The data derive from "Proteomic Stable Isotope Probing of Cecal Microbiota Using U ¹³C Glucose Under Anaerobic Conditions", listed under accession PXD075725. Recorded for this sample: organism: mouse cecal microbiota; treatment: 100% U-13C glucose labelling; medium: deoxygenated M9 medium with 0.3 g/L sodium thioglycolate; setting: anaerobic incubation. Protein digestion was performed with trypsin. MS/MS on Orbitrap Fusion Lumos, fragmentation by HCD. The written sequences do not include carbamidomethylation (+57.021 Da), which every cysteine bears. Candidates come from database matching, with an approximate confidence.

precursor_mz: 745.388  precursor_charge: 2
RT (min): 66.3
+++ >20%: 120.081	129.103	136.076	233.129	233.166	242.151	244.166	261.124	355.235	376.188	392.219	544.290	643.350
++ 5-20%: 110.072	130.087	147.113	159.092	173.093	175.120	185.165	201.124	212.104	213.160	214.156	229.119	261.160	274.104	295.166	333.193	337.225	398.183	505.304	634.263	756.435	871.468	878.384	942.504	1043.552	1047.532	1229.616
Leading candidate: FLDATADIVPNWK
Chance of being right: 99%
Not ruled out: n/a
Mods: none
Share of listed intensity explained: 56%
Bond coverage: 10 of 12
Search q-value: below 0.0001
Precursor neutral mass: 1488.761 Da
Fragment matches:
y1 147.113
y2 333.193
y4 544.290
y5 643.350
y6 756.435
y7 871.468
y8 942.504
y11 1229.616
b2 261.160
b3 376.188
b10 1043.552
y1-H2O 129.103
y1-NH3 130.087
a2 233.166
int. AT 173.093
int. IV-CO 185.165
int. LD-CO 201.124
int. PN 212.104
int. IV 213.160
int. LD 229.119
int. PNW 398.183
F immonium 120.081
W immonium 159.092